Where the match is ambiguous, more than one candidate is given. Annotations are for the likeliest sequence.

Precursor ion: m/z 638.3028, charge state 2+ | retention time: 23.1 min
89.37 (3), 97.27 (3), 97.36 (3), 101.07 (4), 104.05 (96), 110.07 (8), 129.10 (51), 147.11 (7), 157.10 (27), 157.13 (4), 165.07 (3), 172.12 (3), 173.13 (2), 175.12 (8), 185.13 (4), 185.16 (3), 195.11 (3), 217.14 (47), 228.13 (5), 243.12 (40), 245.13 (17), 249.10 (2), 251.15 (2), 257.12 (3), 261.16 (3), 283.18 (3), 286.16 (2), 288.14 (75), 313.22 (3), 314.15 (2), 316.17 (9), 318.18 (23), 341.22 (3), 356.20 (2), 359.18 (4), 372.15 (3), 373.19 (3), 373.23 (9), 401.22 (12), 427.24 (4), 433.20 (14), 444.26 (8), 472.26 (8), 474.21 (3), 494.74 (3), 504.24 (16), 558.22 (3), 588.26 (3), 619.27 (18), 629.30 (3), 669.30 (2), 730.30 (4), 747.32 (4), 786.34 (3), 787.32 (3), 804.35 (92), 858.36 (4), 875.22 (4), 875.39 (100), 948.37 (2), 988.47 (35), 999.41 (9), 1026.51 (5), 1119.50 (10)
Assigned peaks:
m/z 147.11: y1 +K
m/z 261.16: y2 +N
m/z 318.18: y3 +G
m/z 433.20: y4 +D
m/z 504.24: y5 +A
m/z 619.27: y6 +D
m/z 747.32: y7 +Q
m/z 804.35: y8 +G
m/z 875.39: y9 +A
m/z 988.47: y10 +L
m/z 494.74: y10(2+)
m/z 1119.50: y11 +M
m/z 157.10: b2 +GV
m/z 288.14: b3 +M
m/z 401.22: b4 +L
m/z 472.26: b5 +A
m/z 730.30: y7-NH3
m/z 786.34: y8-H2O
m/z 787.32: y8-NH3
m/z 858.36: y9-NH3
m/z 129.10: a2
m/z 373.23: a4
m/z 444.26: a5
m/z 629.30: prec-H2O(2+)
m/z 157.13: int LA-CO
m/z 185.13: int LA
m/z 217.14: int ML-CO
m/z 245.13: int ML
m/z 257.12: int AGQ
m/z 316.17: int MLA
m/z 372.15: int AGQD
m/z 101.07: imm. Q
m/z 104.05: imm. M
Matches:
- GVMLAGQDADGNK - firm, 99%
Modifications: none
Elemental formula: C51H86N16O20S
Mass error: -1.1 ppm
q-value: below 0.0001

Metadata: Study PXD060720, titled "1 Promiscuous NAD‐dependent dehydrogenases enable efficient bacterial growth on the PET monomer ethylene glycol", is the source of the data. Sample origin: Paracoccus denitrificans SD1. Recorded for this sample: material: cells. The proteins were cleaved with trypsin. Spectra were recorded on Orbitrap Exploris 480 using HCD fragmentation.